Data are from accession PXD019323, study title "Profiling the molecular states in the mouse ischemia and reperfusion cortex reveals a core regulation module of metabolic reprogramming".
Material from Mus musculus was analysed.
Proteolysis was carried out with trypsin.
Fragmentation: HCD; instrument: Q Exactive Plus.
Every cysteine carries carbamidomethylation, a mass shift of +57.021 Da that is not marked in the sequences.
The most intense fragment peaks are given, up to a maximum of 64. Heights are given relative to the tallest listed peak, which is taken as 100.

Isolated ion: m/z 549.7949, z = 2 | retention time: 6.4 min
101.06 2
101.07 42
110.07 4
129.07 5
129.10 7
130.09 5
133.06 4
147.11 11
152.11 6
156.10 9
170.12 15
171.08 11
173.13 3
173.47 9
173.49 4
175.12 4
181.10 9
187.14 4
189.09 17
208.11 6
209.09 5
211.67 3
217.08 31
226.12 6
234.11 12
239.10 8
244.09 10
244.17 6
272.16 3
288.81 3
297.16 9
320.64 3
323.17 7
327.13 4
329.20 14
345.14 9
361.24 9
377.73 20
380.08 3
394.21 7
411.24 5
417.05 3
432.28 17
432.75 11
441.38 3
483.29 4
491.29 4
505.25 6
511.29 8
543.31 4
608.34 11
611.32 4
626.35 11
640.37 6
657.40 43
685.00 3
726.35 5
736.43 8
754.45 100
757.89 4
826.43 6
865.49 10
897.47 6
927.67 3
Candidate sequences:
- TDQPPQAK[hydroxyisobutyryl]K (prob. 90%)
Modifications: hydroxyisobutyrylation on K8; Mass error: +3.2 ppm; Taxon: Mus musculus; Order not shown by the fragments: T1-D2, P5-Q6
Assigned peaks: 101.07 -> imm. Q; 129.10 -> y1-H2O; 130.09 -> y1-NH3; 147.11 -> y1; 189.09 -> a2; 217.08 -> b2; 226.12 -> internal QP; 244.09 -> internal DQ; 272.16 -> y4-NH3²⁺; 297.16 -> internal PQA; 323.17 -> internal QPP; 327.13 -> b3-H2O; 329.20 -> y5²⁺; 345.14 -> b3; 361.24 -> y2; 377.73 -> y6²⁺; 394.21 -> internal PPQA; 432.28 -> y3; 511.29 -> internal PQAK[hydroxyisobutyryl]; 543.31 -> y4-NH3; 608.34 -> internal PPQAK[hydroxyisobutyryl]; 640.37 -> y5-NH3; 657.40 -> y5; 754.45 -> y6; 865.49 -> y7-NH3